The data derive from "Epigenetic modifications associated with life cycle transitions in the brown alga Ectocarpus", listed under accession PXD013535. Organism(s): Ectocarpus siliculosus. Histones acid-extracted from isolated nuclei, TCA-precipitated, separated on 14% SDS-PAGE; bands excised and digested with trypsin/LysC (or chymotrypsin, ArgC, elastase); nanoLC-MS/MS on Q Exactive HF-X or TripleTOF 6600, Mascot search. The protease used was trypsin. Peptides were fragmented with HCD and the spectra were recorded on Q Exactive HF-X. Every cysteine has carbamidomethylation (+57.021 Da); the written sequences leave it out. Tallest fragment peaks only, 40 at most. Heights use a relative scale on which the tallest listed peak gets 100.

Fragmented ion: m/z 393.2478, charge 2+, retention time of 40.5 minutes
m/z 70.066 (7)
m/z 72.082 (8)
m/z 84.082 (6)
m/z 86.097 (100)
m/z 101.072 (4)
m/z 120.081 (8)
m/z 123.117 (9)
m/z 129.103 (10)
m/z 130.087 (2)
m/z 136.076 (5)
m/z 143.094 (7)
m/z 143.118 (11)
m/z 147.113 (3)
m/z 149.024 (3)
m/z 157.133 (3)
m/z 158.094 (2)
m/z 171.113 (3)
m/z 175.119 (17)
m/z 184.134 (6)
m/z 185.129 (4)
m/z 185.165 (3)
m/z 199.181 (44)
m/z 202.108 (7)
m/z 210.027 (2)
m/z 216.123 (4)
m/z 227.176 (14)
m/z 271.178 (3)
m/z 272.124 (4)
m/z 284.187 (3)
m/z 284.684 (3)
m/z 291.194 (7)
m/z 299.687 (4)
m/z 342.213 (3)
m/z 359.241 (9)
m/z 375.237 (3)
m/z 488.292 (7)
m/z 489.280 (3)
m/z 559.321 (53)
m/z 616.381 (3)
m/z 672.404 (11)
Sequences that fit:
* IIAEALR, 0.20
* LLAEAIR, 0.20
* LIAEAIR, 0.20
* LLAEALR, 0.20
Mass alone cannot separate the I and L versions.
Precursor neutral mass: 784.481 Da
Ions assigned for the first candidate: 175.119 -> y1 +R | 359.241 -> y3 +AL | 559.321 -> y5 +AE | 672.404 -> y6 +I | 227.176 -> b2 +II | 158.094 -> y1-NH3 | 271.178 -> y2-NH3 | 342.213 -> y3-NH3 | 199.181 -> a2 | 157.133 -> int. IA-CO | 185.129 -> int. IA | 272.124 -> int. AEA | 86.097 -> immonium L/I